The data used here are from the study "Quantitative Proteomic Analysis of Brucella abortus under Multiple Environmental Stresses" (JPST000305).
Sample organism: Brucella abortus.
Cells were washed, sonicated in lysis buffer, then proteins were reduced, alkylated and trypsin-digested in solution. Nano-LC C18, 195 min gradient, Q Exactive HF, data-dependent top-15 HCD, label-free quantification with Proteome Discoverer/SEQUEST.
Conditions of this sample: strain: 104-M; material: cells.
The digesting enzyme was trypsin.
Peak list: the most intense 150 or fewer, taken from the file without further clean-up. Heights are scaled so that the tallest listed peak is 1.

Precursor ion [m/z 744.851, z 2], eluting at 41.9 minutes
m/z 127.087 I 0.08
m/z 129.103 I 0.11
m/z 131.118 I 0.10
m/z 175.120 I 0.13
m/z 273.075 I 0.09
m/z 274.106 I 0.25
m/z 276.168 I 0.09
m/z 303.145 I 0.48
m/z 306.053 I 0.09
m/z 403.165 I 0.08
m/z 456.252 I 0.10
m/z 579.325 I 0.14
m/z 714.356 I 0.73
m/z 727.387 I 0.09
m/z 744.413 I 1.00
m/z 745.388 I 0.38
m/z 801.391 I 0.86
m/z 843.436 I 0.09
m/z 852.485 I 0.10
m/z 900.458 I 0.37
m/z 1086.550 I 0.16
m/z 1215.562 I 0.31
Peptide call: LC[+57.0215]EWVSPGEAANR, 99%
Chemical formula: C63H97N19O21S; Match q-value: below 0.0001; From protein: MutT/nudix family protein (BruAb1_1050, Q57D85); Protein positions: 127-139; Precursor neutral mass: 1487.687 Da; Order not fixed by the main ion series: L1-C2, P7-N12
Ion assignments: y1 175.120; y7 714.356; y8 801.391; y9 900.458; y10 1086.550; y11 1215.562; b3 403.165